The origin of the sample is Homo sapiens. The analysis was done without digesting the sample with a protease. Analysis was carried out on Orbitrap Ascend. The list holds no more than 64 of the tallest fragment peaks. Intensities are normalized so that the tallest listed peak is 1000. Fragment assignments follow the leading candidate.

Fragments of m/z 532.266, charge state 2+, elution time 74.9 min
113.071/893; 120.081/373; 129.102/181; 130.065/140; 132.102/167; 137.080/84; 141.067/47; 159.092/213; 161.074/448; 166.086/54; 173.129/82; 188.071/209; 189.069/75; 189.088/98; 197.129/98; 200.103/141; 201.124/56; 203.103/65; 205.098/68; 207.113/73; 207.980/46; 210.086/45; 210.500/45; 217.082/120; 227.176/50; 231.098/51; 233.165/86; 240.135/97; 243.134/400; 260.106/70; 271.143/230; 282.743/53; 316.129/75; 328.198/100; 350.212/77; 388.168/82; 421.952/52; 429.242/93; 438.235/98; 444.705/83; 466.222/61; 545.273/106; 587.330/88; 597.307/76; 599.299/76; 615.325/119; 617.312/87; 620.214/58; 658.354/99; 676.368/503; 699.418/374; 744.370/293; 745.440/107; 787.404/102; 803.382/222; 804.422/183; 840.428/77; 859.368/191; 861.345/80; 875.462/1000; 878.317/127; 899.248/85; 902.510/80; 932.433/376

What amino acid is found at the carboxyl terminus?
L/I = leucine or isoleucine.

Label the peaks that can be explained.
132.102 = y1+ | 159.092 = imm. W | 161.074 = a2+ | 189.069 = b2+ | 200.103 = int(AQ) | 243.134 = y2-H2O+ | 260.106 = b3+ | 316.129 = int(WE) | 328.198 = int(AQK) | 388.168 = b4+ | 429.242 = int(AQKT) | 438.235 = y7++ | 545.273 = int(KTWE) | 599.299 = b6-H2O+ | 617.312 = b6+ | 658.354 = y5-H2O+ | 676.368 = y5+ | 787.404 = y6-NH3+ | 803.382 = b7+ | 804.422 = y6+ | 875.462 = y7+ | 932.433 = b8+

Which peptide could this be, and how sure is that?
{"GMAQKTWEL": "99%"}

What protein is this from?
COP9 signalosome complex subunit 5 (COPS5, Q92905), residues 7 to 15.